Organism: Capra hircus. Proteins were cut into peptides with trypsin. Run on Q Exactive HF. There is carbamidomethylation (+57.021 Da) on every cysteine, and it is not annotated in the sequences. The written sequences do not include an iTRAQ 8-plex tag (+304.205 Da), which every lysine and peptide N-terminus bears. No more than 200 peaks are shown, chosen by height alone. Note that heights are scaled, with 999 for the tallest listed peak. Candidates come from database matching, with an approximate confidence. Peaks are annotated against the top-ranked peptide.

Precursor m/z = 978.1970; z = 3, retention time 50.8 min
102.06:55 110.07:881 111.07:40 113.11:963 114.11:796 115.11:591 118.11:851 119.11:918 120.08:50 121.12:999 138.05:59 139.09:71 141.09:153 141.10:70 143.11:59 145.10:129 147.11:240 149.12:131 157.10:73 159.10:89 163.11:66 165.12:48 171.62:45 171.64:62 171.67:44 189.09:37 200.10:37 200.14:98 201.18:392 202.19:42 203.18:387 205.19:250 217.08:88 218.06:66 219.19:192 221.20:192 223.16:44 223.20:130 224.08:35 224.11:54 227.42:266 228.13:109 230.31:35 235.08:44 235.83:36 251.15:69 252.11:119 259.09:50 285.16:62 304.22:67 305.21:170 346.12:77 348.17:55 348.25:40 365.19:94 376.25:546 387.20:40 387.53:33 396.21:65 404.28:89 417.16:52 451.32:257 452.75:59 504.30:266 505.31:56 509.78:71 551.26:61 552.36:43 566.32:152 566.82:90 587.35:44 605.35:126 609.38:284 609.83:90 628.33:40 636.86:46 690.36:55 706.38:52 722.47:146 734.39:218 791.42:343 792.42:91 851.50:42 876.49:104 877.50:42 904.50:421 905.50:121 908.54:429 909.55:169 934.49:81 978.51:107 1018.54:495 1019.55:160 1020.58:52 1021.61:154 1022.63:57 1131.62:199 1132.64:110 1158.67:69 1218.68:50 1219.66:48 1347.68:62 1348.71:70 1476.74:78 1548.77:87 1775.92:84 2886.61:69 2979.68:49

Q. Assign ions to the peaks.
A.
451.32  y1 +K
552.36  y2 +T
609.38  y3 +G
722.47  y4 +I
851.50  y5 +E
908.54  y6 +G
1021.61  y7 +L
1158.67  y8 +H
636.86  y9++ +N
376.25  b1 +A
504.30  b2 +Q
605.35  b3 +T
734.39  b4 +E
791.42  b5 +G
904.50  b6 +I
1018.54  b7 +N
1131.62  b8 +I
1218.68  b9 +S
1347.68  b10 +E
1476.74  b11 +E
587.35  b3-H2O
348.25  a1
189.09  int SE-CO
200.14  int IN-CO
217.08  int SE
224.11  int NH-CO
228.13  int IN
251.15  int HL
252.11  int NH
285.16  int GIN
346.12  int SEE
365.19  int LNH
102.06  immonium E
110.07  immonium H
305.21  tag ion
113.11  reporter
114.11  reporter
115.11  reporter
118.11  reporter
119.11  reporter
121.12  reporter
111.07  immonium H M+1
505.31  b2 M+1
792.42  b5 M+1
905.50  b6 M+1
1019.55  b7 M+1

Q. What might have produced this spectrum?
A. AQTEGINISEEALNHLGEIGTK (confidence 99%)

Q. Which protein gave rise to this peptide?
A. RuvB-like helicase (A0A8C2RTZ9), residues 337 to 358; number of other genes with the same peptide: 1.